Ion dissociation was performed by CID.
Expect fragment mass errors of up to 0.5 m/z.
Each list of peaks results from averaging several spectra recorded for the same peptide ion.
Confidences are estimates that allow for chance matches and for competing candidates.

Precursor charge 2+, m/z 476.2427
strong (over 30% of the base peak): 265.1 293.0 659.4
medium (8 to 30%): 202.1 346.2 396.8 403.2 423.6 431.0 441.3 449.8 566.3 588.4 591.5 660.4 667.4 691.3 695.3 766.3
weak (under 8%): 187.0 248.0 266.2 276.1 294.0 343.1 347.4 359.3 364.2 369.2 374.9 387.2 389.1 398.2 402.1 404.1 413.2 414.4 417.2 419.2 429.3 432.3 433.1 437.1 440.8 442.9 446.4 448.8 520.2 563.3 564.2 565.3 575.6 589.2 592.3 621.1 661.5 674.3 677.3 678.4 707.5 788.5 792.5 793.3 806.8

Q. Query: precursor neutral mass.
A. Multiplying (m/z − 1.00728) by 2 gives a neutral mass of 950.471 Da.

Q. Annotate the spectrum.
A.
* 588.4 = y6+
* 659.4 = y7+ +A
* 788.5 = y8+ +E
* 293.0 = b2+ +YE
* 364.2 = b3+ +A
* 677.3 = b6+ +ELA
* 441.3 = y5-H2O+
* 265.1 = a2+
* 346.2 = y4+ or b3-H2O+
* 660.4 = y7+ isotope

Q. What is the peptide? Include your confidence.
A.
#1 YEAELAAGK 99%

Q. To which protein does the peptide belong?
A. Ubiquitin carboxyl-terminal hydrolase 15 (ubp15, Q9UTT1), residues 113 to 121.

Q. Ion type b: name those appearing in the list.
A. b2, b3 and b6.

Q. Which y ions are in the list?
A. y6, y7 and y8.